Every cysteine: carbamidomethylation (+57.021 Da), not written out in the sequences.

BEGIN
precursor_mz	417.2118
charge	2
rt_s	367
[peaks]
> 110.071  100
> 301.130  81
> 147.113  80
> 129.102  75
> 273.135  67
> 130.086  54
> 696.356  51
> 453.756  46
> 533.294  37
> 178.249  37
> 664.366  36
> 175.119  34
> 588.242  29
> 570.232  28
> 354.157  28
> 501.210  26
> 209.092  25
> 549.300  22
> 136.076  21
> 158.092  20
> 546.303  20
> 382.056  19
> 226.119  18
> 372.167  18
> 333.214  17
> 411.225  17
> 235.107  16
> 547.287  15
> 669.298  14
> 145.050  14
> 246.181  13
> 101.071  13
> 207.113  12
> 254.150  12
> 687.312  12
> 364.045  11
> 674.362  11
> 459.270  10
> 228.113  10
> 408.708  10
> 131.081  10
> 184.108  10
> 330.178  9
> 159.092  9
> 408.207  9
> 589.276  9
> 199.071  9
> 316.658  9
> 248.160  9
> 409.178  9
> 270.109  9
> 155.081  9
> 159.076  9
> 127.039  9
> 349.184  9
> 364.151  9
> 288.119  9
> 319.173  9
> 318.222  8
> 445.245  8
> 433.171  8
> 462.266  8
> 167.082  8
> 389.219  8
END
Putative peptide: HYAESVK (firm, 99%)
Modifications: none
Formula: C37H56N10O12
Error: +1.4 ppm
Intensity explained: 58%
Backbone bonds with an ion: 6 of 6
Order not fixed by the main ion series: none
Peak assignments: 110.071 -> H immonium; 301.130 -> b2; 147.113 -> y1; 129.102 -> y1-H2O; 273.135 -> a2; 130.086 -> y1-NH3; 696.356 -> y6; 533.294 -> y5; 588.242 -> b5; 570.232 -> b5-H2O; 354.157 -> b3-H2O; 501.210 -> b4; 136.076 -> Y immonium; 372.167 -> b3; 333.214 -> y3; 235.107 -> int(YA); 669.298 -> b6-H2O; 246.181 -> y2; 207.113 -> int(YA-CO); 687.312 -> b6; 408.207 -> precursor-H2O^2; 270.109 -> int(AES-H2O); 364.151 -> int(YAE); 288.119 -> int(AES)

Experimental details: The sample was sourced from Homo sapiens. Experimental condition: material: blood plasma IgG; clinical group: healthy control. Protease used: trypsin. Which instrument and fragmentation? Orbitrap Fusion Lumos and HCD.